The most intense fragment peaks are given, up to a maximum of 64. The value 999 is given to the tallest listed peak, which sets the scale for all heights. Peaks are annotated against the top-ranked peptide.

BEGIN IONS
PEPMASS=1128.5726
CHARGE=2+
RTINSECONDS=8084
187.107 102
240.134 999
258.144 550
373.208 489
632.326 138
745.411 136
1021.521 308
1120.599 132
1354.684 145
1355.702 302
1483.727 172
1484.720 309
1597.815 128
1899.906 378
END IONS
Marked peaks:
y3 373.21
y6 632.33
y7 745.41
y9 1021.52
y10 1120.60
y12 1354.68
y13 1483.73
y17 1899.91
b3 258.14
b3-18 240.13
int(SV) 187.11
y13 isotope 1484.72
Ranking: {"ASVVDSTLESFVFEITGTPEK": "90%"}
Mods: none
Molecular formula: C101H158N22O36
Precursor mass error: +4.3 ppm
Matched intensity: 90%
Bond coverage: 9 of 20
From protein: Acetolactate synthase small subunit (Pden_2170, A1B418)
Residues: 138-158
Taxon: Paracoccus denitrificans
Observed mass: 2255.131 Da

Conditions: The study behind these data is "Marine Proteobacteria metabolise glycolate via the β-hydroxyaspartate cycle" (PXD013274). Sample species: Paracoccus denitrificans PD1222. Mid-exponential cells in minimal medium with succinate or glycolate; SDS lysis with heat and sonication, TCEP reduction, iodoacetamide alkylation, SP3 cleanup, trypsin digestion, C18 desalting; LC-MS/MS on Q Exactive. The sample: strain: PD1222; material: cells; time: mid-exponential phase; extract: SDS lysate, tryptic peptides (SP3). The protease here was trypsin. Measurements were performed with Q Exactive as the instrument.